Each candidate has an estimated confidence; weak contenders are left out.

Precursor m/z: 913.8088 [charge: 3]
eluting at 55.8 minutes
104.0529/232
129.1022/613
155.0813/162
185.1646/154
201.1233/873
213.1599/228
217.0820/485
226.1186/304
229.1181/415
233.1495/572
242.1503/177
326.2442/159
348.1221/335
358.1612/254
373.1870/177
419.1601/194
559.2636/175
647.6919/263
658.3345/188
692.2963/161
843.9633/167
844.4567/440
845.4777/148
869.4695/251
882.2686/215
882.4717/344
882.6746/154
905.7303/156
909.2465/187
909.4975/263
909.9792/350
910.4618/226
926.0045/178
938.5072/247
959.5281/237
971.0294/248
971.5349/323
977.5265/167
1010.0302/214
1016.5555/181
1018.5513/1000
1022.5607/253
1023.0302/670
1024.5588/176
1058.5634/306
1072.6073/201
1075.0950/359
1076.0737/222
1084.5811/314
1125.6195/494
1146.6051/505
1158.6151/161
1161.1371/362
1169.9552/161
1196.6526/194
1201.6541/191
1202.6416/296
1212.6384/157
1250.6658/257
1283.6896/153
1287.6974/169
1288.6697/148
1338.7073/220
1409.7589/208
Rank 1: SEMAATLGQLSAGIAHELNNSLGVLSR (prob. 99%)
Modified residues: none; Monoisotopic mass: 2738.4021 Da; Mass error: +0.9 ppm; Share of listed intensity explained: 32%; Cleavages seen: 14 of 26; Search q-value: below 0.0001; Protein: histidine kinase (Amuc_0858, B2UQF6); Organism: Akkermansia muciniphila; Observed mass: 2738.405 Da; Residues the ladder does not order: S1-E2, G8-Q9, S11-I14, N20-R27
Annotation: 845.4777 y8; 959.5281 y9; 1072.6073 y10; 1201.6541 y11; 1338.7073 y12; 1409.7589 y13; 869.4695 y17^2; 926.0045 y18^2; 1018.5513 y20^2; 1075.0950 y21^2; 1125.6195 y22^2; 1161.1371 y23^2; 1196.6526 y24^2; 217.0820 b2; 348.1221 b3; 419.1601 b4; 1010.0302 y20-NH3^2; 242.1503 internal AGI; 104.0529 imm M

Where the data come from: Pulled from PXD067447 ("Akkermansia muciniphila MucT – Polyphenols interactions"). Origin (species): Akkermansia muciniphila ATCC BAA-835. The sample: strain: MucT (ATCC BAA-835); material: cells; medium: basal medium; treatment: vehicle control; time: 21 h. Proteins were cut into peptides with trypsin. These are HCD spectra acquired on Orbitrap Exploris 480.